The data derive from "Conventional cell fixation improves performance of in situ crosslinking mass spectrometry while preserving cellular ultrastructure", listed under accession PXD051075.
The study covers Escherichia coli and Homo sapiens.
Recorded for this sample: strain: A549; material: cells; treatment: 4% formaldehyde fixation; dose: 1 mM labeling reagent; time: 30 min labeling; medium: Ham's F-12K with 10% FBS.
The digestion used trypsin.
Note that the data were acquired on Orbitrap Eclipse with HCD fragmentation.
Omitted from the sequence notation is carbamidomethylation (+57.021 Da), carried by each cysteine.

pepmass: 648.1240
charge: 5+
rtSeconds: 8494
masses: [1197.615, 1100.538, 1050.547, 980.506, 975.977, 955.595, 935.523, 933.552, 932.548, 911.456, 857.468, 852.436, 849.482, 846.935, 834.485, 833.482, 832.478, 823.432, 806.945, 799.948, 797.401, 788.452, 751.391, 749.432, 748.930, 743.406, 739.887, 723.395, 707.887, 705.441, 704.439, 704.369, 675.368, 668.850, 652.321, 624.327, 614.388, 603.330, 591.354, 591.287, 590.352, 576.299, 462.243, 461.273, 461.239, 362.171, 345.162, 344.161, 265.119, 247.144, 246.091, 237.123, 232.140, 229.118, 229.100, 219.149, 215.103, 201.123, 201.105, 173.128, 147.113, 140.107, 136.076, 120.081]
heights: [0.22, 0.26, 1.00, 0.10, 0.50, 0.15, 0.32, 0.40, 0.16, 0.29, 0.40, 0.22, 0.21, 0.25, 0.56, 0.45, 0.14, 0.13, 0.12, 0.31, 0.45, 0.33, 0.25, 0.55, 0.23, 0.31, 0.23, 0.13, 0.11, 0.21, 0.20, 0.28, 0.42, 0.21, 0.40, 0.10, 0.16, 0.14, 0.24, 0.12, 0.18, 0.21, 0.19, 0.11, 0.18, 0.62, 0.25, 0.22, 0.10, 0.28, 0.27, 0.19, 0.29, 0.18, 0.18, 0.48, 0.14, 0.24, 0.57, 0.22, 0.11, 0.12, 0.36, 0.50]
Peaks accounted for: F immonium = 120.081, y17^2 = 975.977, y14^2 = 797.401, b6 = 652.321, Y immonium = 136.076, y2 = 232.140, y16^2 = 911.456, y12^2 = 704.369, y15^2 = 846.935, b7 = 751.391, y13^2 = 739.887, b8 = 852.436, y11^2 = 668.850, y10^2 = 603.330, a7 = 723.395, a6 = 624.327
Sequence: SRGFGFVTYATVEEVDAAMNARPHK(prop)VDGR, doubtful, 30%
Observed mass: 3235.584 Da